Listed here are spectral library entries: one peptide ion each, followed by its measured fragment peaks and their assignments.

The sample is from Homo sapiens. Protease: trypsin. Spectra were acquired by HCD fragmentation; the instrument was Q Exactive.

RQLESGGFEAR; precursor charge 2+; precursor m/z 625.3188
picco 102.055: 6 [immonium E]
picco 115.087: 6
picco 120.080: 6 [immonium F]
picco 129.102: 33
picco 136.075: 10
picco 140.081: 5
picco 156.325: 5
picco 157.108: 16 [y1-H2O]
picco 158.092: 10 [y1-NH3]
picco 175.119: 34 [y1]
picco 183.113: 7
picco 201.123: 5
picco 208.404: 22
picco 226.118: 5
picco 229.129: 6 [y2-NH3]
picco 246.156: 60 [y2]
picco 303.877: 15
picco 390.209: 8
picco 534.291: 7
picco 546.057: 5
picco 561.313: 69
picco 595.791: 5
picco 604.310: 5
picco 616.311: 8 [parent-H2O^2+]
picco 616.805: 100 [parent-NH3^2+]
picco 723.337: 7 [y7]
picco 728.369: 7 [b7]
picco 790.403: 16
picco 875.439: 10 [b8]
picco 895.471: 20
picco 934.429: 7
picco 951.482: 6
picco 965.466: 17 [y9]
picco 976.485: 22 [a9]
picco 1004.475: 65 [b9]
picco 1022.525: 27
picco 1047.518: 6 [a10]
picco 1048.491: 7
picco 1075.513: 18 [b10]
picco 1093.528: 25 [y10]
Probability: 99%

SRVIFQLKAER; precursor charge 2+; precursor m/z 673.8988
picco 102.055: 17 [immonium E]
picco 110.071: 11
picco 129.102: 27
picco 168.469: 14
picco 168.478: 11
picco 175.119: 81 [y1]
picco 201.123: 10
picco 208.052: 11
picco 227.114: 37 [b2-NH3]
picco 244.140: 15 [b2]
picco 272.681: 9
picco 326.182: 22 [b3-NH3]
picco 348.166: 13
picco 416.298: 10
picco 544.356: 38
picco 595.282: 16
picco 643.881: 17
picco 659.381: 35
picco 664.892: 15 [parent-H2O^2+]
picco 665.385: 100 [parent-NH3^2+]
picco 730.421: 19
picco 744.432: 10 [y6]
picco 759.902: 26
picco 764.325: 13
picco 820.849: 21
picco 827.473: 18 [b7-NH3]
picco 844.503: 15 [b7]
picco 861.073: 16
picco 871.376: 18
picco 885.371: 72
picco 891.502: 32 [y7]
picco 933.895: 16
picco 972.596: 11 [b8]
picco 1004.589: 23 [y8]
picco 1018.426: 10
picco 1103.655: 41 [y9]
picco 1144.681: 15 [a10]
picco 1172.676: 43 [b10]
picco 1175.463: 17
picco 1190.691: 15
Probability: 99%